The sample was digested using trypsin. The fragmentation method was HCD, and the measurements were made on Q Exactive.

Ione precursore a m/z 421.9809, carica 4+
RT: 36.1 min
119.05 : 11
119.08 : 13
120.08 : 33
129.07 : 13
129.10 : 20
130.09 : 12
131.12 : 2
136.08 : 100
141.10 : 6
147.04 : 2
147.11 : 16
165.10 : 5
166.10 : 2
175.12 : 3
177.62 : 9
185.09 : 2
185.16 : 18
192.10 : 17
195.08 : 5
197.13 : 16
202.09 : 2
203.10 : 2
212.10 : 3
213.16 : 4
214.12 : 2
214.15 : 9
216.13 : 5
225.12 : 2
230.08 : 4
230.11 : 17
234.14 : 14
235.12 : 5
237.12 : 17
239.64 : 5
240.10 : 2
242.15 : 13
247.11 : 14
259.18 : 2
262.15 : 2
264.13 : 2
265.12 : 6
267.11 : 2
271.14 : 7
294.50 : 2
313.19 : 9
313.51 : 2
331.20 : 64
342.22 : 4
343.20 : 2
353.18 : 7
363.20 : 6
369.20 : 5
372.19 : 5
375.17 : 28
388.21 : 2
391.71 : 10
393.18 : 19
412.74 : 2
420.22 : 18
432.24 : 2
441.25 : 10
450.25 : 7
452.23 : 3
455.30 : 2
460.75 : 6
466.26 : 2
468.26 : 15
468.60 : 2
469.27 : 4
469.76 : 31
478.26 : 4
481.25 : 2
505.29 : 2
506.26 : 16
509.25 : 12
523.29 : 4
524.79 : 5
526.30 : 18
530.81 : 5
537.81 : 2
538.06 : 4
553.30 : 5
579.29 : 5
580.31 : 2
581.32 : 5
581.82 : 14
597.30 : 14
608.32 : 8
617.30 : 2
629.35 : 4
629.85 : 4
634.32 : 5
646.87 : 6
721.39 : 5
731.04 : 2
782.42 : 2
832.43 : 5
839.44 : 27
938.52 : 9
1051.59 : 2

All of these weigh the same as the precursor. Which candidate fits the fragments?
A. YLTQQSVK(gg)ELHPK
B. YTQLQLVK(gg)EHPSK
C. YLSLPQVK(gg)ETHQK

B
b and y ions matched in the spectrum: 6 for A, 18 for B and 2 for C.

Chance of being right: 99%
Ion assignments: 129.10 -> y1-H2O | 130.09 -> y1-NH3 | 136.08 -> immonium Y | 147.11 -> y1 | 166.10 -> y3^2 | 185.09 -> int(PS) | 185.16 -> int(LV-CO) | 212.10 -> int(TQ-H2O) | 213.16 -> int(LV) | 214.15 -> int(QL-CO) | 216.13 -> y2-H2O | 230.11 -> int(TQ) | 234.14 -> y2 | 235.12 -> int(HP) | 237.12 -> a2 | 242.15 -> int(QL) | 247.11 -> b2-H2O | 265.12 -> b2 | 267.11 -> int(EH) | 313.19 -> y3-H2O | 313.51 -> y7^3 | 331.20 -> y3 | 343.20 -> int(TQL) | 372.19 -> int(K(gg)E) | 375.17 -> b3-H2O | 393.18 -> b3 | 420.22 -> y6^2 | 450.25 -> y4-H2O | 455.30 -> int(LVK(gg)) | 460.75 -> y7-H2O^2 | 468.26 -> y4 | 469.76 -> y7^2 | 478.26 -> a4 | 506.26 -> b4 | 509.25 -> int(K(gg)EH) | 526.30 -> y8^2 | 579.29 -> y5-H2O | 581.32 -> y9-H2O^2 | 581.82 -> y9-NH3^2 | 597.30 -> y5 | 608.32 -> int(VK(gg)EH) | 617.30 -> b5-NH3 | 634.32 -> b5 | 646.87 -> y10^2 | 839.44 -> y6 | 938.52 -> y7 | 1051.59 -> y8